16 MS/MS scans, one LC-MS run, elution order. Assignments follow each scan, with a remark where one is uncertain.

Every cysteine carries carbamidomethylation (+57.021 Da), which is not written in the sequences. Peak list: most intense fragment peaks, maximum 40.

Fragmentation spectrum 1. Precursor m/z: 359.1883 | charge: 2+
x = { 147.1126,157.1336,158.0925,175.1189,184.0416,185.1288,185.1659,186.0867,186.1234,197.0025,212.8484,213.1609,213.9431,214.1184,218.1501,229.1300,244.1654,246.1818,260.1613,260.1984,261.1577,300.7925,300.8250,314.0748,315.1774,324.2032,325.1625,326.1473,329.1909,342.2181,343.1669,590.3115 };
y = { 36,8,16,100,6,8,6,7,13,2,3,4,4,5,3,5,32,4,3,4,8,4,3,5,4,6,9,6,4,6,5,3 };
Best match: none found

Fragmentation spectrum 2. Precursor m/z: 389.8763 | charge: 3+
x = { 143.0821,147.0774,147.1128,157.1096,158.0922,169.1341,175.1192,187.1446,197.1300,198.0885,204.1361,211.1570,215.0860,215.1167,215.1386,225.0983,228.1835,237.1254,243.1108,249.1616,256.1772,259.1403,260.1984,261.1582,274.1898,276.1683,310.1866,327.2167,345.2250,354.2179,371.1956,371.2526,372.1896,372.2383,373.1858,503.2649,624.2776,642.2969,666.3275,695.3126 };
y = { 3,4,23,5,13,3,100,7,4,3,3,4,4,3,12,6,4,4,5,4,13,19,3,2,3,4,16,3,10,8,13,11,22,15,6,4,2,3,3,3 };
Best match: AASHEQAAAALK (medium, 65%); or none of these (very low, 35%)
Identified fragments: 147.1128: y1+ | 260.1984: y2+ | 143.0821: b2+ | 695.3126: b7+ | 624.2776: b6+

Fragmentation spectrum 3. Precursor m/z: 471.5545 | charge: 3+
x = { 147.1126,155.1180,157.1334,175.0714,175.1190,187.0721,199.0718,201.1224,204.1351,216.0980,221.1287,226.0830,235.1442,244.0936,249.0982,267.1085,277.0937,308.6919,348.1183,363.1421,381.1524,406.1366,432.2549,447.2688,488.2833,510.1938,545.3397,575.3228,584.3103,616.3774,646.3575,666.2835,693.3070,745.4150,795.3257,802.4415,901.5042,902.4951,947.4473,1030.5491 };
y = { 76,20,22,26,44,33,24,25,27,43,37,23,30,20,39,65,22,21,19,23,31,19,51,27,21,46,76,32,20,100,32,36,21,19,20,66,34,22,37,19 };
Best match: no peptide assigned
Part of the spectrum fits: NEHEVGEAIREK/3 at m/z 470.90, with 147.1126: y1+ | 244.0936: b2+ | 381.1524: b3+ | 432.2549: y3+ | 510.1938: b4+ | 545.3397: y4+ | 616.3774: y5+ | 666.2835: b6+ | 745.4150: y6+ | 795.3257: b7+ | 802.4415: y7+ | 901.5042: y8+ | 1030.5491: y9+

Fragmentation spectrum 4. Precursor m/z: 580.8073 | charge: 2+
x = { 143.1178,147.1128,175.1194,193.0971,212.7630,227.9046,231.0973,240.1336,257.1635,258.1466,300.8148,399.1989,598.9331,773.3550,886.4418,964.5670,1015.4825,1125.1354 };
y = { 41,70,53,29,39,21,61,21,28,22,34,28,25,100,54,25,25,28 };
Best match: not identified

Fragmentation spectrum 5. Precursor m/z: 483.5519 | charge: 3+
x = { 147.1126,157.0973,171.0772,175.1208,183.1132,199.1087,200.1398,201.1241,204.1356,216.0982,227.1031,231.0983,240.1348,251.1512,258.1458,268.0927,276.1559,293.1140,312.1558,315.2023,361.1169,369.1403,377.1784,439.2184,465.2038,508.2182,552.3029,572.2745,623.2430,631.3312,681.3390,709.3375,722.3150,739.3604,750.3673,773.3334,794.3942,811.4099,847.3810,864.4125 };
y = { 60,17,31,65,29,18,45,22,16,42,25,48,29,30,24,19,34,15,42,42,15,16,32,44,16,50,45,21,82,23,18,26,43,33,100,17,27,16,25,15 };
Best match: unidentified

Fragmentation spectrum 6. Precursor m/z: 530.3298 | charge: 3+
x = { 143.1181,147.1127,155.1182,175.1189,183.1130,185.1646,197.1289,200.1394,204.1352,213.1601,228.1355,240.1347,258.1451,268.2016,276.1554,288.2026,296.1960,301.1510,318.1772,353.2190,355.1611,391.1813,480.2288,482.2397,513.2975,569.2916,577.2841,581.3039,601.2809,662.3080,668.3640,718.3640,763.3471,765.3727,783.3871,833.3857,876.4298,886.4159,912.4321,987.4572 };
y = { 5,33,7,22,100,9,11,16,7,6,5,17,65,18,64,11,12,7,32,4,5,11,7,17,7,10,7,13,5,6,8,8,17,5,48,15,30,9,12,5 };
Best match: unassigned

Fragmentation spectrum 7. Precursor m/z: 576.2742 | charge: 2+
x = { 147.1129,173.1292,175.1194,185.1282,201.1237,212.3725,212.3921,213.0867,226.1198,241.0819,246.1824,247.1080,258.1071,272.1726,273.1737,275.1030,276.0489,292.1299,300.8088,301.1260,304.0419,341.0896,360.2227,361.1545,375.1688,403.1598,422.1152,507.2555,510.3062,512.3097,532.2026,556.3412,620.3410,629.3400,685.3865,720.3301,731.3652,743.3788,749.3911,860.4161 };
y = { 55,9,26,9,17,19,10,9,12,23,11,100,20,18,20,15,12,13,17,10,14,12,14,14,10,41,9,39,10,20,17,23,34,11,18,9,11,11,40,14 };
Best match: no reliable match

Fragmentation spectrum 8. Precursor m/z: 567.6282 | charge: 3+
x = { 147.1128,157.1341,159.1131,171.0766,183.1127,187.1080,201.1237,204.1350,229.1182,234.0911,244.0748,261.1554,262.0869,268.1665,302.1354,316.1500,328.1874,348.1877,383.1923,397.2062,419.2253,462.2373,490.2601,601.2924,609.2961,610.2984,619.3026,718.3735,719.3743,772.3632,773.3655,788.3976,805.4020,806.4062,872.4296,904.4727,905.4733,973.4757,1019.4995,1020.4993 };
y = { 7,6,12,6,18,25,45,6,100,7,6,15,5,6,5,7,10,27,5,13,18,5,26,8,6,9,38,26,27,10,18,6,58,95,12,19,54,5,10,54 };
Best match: none found
Part of the spectrum fits: IDVSVEAASGGK/2 at m/z 566.80, with 147.1128: y1+ | 204.1350: y2+ | 229.1182: b2+ | 261.1554: y3+ | 328.1874: b3+ | 348.1877: y4+ | 419.2253: y5+ | 490.2601: y6+ | 619.3026: y7+ | 718.3735: y8+ | 805.4020: y9+ | 904.4727: y10+ | 1019.4995: y11+

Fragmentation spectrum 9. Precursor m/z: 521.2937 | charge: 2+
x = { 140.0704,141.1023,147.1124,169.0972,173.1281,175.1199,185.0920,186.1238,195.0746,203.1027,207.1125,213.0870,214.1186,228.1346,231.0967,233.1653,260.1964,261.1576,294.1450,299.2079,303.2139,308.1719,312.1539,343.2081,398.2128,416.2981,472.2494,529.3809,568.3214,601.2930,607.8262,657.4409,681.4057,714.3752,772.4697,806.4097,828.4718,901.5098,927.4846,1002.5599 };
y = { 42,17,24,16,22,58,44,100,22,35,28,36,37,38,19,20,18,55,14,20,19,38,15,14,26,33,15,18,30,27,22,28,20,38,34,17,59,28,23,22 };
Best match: NVFLGIHGGK (fairly high, 85%); or none of these (very low, 15%)
Identified fragments: 186.1238: a2+ | 828.4718: y8+ | 261.1576: y3+ | 308.1719: internal-GIH | 214.1186: b2+ | 568.3214: y6+ | 398.2128: y4+ | 147.1124: y1+ | 681.4057: y7+
Apparently also in the isolation window: ETVQTTEDQILKR/3 at m/z 520.95, with 175.1199: y1+ | 231.0967: b2+ | 303.2139: y2+ | 416.2981: y3+ | 529.3809: y4+ | 657.4409: y5+ | 772.4697: y6+ | 901.5098: y7+ | 1002.5599: y8+

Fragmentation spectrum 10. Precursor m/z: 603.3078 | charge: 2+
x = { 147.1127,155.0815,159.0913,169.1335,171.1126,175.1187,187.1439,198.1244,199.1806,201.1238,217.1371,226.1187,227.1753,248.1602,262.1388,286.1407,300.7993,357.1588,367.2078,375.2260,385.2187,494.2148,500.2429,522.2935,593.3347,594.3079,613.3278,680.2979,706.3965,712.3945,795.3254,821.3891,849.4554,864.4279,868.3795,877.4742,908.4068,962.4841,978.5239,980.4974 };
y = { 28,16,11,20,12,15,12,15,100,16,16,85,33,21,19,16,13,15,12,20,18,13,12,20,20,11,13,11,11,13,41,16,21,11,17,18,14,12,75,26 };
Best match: no reliable match

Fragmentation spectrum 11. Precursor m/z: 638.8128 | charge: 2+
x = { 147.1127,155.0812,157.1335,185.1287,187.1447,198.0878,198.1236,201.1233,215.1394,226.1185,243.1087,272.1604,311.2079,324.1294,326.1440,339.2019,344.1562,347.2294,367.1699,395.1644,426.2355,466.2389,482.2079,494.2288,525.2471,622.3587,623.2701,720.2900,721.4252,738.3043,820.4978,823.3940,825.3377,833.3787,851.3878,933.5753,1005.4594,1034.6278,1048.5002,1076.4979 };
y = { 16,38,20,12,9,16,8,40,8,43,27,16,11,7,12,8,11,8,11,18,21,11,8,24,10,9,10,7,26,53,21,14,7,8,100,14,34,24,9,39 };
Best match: unknown

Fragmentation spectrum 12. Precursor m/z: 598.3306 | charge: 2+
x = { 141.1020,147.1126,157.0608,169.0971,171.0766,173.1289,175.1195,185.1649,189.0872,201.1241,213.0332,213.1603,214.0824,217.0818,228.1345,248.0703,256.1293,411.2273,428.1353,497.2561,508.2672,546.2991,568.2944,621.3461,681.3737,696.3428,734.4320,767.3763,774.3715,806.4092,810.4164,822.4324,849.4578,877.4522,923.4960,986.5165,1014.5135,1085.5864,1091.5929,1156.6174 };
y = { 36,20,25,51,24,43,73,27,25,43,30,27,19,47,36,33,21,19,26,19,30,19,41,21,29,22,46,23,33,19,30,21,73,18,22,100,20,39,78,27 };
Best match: no peptide assigned
Part of the spectrum fits: SCGSSCAVHDLIFWR/3 at m/z 598.94, with 175.1195: y1+ | 248.0703: b2+ | 508.2672: y3+ | 621.3461: y4+ | 734.4320: y5+ | 849.4578: y6+ | 986.5165: y7+ | 1085.5864: y8+

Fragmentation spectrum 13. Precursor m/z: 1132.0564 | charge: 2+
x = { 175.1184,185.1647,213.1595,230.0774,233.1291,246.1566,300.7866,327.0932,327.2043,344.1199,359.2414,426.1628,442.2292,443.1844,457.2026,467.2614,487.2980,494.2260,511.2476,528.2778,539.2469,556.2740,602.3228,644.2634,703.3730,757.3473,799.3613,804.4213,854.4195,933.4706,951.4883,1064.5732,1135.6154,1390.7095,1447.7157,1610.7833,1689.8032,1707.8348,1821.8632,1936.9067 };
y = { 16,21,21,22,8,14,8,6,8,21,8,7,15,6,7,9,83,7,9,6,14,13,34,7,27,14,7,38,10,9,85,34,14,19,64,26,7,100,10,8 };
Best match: not identified

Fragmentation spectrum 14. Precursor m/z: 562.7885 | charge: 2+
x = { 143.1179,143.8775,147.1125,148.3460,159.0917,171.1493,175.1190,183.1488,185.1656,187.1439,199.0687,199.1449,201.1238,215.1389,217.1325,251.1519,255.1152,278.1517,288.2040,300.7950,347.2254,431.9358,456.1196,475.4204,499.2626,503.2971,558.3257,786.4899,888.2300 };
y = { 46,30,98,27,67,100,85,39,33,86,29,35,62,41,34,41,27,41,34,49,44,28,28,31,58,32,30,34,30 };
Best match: unknown

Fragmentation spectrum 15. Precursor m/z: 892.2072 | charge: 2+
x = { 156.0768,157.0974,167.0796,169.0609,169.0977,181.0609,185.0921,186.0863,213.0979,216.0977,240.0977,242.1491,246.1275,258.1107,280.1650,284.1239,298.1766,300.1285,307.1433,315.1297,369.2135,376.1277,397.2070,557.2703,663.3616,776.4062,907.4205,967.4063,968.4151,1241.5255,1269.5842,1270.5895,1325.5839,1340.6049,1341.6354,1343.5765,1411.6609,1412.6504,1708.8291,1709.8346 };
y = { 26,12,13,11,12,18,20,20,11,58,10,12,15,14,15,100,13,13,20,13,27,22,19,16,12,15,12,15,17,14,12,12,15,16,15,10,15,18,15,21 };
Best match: none found

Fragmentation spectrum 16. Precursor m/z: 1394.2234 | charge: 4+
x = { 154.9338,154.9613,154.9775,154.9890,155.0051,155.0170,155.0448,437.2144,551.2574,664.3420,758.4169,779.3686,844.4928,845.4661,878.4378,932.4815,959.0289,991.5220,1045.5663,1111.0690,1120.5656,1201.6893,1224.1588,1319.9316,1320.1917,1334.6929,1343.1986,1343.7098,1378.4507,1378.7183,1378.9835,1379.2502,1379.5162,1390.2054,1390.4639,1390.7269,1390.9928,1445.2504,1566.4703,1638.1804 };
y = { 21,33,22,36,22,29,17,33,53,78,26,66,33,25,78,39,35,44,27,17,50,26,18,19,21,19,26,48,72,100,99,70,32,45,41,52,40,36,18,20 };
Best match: no confident match

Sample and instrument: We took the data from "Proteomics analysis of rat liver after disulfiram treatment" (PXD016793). Sample species: Rattus norvegicus. The sample: strain: Sprague-Dawley; material: liver; treatment: disulfiram; dose: 100 mg/kg body weight; medium: standard diet; time: 12 weeks. Enzyme used for proteolysis: trypsin. Instrument = Q Exactive; fragmentation = HCD.